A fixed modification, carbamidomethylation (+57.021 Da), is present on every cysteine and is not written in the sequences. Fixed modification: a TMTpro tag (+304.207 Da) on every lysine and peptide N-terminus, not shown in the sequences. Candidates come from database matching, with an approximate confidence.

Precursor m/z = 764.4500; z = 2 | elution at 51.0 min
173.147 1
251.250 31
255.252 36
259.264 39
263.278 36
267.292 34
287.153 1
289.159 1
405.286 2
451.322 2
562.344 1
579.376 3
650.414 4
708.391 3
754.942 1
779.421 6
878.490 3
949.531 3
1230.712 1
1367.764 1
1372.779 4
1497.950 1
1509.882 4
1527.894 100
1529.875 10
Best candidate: QSSTAVAQK, probable
Modifications: only the fixed ones | Elemental formula: C53[13C]14H116N14[15N]4O21 | Explained intensity: 38% | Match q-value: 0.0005 | Neutral mass: 1526.885 Da | Stretches of unproven order: Q1-T4
Interpreted peaks: y1 (451.322), y2 (579.376), y3 (650.414), b4 (708.391), b5 (779.421), b6 (878.490), b7 (949.531), y2-NH3 (562.344), a1 (405.286), parent (1527.894)

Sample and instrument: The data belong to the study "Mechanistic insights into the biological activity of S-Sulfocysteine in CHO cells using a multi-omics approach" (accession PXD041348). The sample was prepared from Cricetulus griseus. The sample: run type: fraction series; strain: CHO-K1 GS; material: cells; extract: tryptic peptides, high pH reversed-phase fraction; fraction: fraction 3. The proteins were cleaved with trypsin. Spectra from timsTOF Pro.